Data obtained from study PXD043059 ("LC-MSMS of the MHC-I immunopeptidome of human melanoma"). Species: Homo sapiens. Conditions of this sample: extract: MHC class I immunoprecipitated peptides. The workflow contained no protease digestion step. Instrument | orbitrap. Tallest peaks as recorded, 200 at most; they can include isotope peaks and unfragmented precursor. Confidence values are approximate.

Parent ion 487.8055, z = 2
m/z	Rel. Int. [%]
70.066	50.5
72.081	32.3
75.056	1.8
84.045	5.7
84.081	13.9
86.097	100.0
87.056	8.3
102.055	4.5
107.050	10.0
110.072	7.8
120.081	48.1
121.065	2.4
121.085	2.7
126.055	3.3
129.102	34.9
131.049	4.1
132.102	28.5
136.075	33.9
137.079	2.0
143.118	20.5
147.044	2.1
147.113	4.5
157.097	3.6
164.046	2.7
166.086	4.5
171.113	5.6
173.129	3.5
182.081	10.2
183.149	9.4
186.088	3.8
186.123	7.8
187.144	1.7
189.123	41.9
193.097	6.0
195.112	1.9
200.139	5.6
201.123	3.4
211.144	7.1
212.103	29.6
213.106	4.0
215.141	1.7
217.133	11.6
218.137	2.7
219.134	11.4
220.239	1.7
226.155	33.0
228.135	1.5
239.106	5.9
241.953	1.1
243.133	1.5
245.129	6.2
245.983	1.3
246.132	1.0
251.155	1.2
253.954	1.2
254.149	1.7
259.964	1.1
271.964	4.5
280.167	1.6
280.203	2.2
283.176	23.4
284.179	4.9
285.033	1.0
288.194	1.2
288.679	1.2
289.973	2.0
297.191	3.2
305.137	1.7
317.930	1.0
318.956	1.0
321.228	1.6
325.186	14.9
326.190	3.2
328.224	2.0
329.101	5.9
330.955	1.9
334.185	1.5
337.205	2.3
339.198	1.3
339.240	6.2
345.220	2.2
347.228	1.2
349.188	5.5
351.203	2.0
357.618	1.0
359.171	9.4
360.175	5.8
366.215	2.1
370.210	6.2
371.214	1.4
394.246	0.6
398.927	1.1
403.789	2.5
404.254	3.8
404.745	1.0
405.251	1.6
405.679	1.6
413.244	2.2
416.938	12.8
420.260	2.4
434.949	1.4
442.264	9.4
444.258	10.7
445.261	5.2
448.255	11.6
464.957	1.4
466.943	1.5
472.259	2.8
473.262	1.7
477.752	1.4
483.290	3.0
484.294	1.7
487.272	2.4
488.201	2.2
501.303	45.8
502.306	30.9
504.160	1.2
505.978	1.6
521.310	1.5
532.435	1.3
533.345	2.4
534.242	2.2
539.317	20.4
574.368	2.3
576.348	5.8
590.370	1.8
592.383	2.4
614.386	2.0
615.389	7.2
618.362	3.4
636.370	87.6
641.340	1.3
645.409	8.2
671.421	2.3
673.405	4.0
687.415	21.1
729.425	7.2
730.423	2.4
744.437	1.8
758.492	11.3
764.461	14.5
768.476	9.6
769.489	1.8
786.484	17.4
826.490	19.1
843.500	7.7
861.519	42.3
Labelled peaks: 132.102 y1, 189.123 y2, 288.194 y3, 442.264 y5, 539.317 y6, 636.370 y7, 764.461 y8, 861.519 y9, 211.144 b2, 339.240 b3, 533.345 b5, 687.415 b7, 786.484 b8, 843.500 b9, 171.113 y2-H2O, 321.228 b3-H2O, 768.476 b8-H2O, 826.490 b9-NH3, 413.244 b9-H2O++, 183.149 a2, 758.492 a8, 129.102 GV-CO internal, 157.097 GV internal, 195.112 PP internal, 226.155 PK internal, 254.149 PGV internal, 349.188 PPPG internal, 351.203 PPGV internal, 420.260 PKPP internal, 448.255 PPPGV internal, 70.066 immonium P, 72.081 immonium V, 84.081 immonium K-NH3, 86.097 immonium L/I
Peptide matches:
#1 LPKPPPGVGL (almost certain)
Formula: C47H79N11O11
Calculated monoisotopic mass: 973.5961 Da
Mass error: +0.4 ppm
Matched intensity: 52%
Backbone bonds with an ion: 8 of 9
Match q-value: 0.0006
Precursor neutral mass: 973.596 Da
Looks chimeric with: FPNIPGKSL (2+), giving 219.134 y2, 245.129 b2, 347.228 y3, 359.171 b3, 501.303 y5, 614.386 y6